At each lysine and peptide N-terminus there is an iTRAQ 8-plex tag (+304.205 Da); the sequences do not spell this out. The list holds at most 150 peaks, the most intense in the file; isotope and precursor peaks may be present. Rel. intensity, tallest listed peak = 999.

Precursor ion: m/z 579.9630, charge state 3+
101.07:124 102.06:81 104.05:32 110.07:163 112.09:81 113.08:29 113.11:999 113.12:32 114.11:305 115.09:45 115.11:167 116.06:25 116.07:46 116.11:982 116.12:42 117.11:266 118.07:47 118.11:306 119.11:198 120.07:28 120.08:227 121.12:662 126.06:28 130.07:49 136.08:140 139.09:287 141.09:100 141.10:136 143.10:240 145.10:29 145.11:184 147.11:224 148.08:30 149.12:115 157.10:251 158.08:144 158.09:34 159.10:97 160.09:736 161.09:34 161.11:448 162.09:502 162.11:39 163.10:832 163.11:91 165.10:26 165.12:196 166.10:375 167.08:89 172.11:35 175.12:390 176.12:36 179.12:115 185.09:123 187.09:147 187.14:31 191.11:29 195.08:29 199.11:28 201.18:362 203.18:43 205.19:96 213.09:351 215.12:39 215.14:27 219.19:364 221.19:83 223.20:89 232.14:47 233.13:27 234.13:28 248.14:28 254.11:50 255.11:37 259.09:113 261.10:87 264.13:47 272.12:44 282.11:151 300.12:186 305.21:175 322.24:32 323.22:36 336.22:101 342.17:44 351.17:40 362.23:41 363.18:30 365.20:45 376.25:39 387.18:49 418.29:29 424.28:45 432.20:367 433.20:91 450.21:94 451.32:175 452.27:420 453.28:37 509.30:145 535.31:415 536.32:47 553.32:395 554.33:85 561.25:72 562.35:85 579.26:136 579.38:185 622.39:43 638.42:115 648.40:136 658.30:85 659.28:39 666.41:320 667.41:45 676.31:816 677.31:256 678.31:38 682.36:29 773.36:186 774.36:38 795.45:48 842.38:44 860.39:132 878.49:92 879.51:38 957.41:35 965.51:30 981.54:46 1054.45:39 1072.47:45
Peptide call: FTLPDSPPESMGR
Certainty: 0.99
Mods: only the fixed ones
Monoisotopic mass: 1736.8710 Da
Share of listed intensity explained: 50%
Order not shown by the fragments: P4-D5, P8-E9
Ions assigned:
imm. E 102.06
imm. M 104.05
imm. R-17 112.09
tag reporter 113.11
tag reporter 113.12
tag reporter 114.11
tag reporter 115.11
tag reporter 116.11
tag reporter 116.12
tag reporter 117.11
tag reporter 118.11
tag reporter 119.11
tag reporter 121.12
y1-17 158.09
y1 175.12
y2-17 215.12
y2 232.14
PDS-18 internal 282.11
PDS internal 300.12
tag ion 305.21
y3 363.18
y7^2 387.18
a1 424.28
y4-18 432.20
y4-18+i 433.20
y4 450.21
b1 452.27
b1+i 453.28
b2-18 535.31
b2-18+i 536.32
b2 553.32
b2+i 554.33
y5-18 561.25
a3 638.42
b3-18 648.40
y6-18 658.30
y6-17 659.28
b3 666.41
b3+i 667.41
y6 676.31
y6+i 677.31
y6+2i 678.31
y7 773.36
y7+i 774.36
y8-18 842.38
y8 860.39
b5 878.49
y9-18 957.41
b6 965.51
y10-18 1054.45
y10 1072.47

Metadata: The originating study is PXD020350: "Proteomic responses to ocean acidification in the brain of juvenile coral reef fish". Sample: Acanthochromis polyacanthus. Conditions of this sample: material: whole brain; time: juvenile, 5 weeks old; extract: protein, tryptic peptides, SCX fractionated; mixed channels: control and elevated CO2 (short-term, long-term, inter-generational) for sensitive and tolerant parental phenotypes. The proteins had been digested by trypsin. Which instrument? Q Exactive HF.